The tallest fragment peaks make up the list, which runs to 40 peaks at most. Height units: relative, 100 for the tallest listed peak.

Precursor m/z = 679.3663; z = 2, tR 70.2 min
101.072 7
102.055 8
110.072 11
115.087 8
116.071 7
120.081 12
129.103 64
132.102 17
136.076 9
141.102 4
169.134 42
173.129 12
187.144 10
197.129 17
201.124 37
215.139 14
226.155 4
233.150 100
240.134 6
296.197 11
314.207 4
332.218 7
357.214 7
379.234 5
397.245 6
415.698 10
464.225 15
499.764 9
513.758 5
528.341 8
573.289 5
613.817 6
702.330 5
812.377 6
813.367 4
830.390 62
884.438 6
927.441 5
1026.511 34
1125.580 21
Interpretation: KEVSEEQPVVTL
Certainty: confident
PTMs: none; Elemental formula: C59H100N14O22; Theoretical neutral mass: 1356.7137 Da; Precursor error: +3.2 ppm; Share of listed intensity explained: 76%; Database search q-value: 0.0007; Organism: Homo sapiens; Precursor neutral mass: 1356.718 Da
Marked peaks:
imm. Q	101.072
imm. E	102.055
y1	132.102
internal PV-CO	169.134
internal VT-CO	173.129
internal PV	197.129
internal VT	201.124
y2-H2O	215.139
y2	233.150
b2-H2O	240.134
internal PVV	296.197
y3-H2O	314.207
y3	332.218
b3	357.214
internal PVVT	397.245
b7++	415.698
b8++	464.225
b9++	513.758
y5	528.341
b5	573.289
b11++	613.817
b6	702.330
b7-H2O	812.377
b7-NH3	813.367
b7	830.390
b8	927.441
b9	1026.511
b10	1125.580

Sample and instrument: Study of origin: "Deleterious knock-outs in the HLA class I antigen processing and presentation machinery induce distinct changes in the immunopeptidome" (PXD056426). Species: Homo sapiens. Sample details: strain: HAP1; material: cultured cells; extract: HLA class I immunopeptides (W6/32 immunoprecipitation). No protease was added before measurement. Instrument = Q Exactive HF; fragmentation = HCD.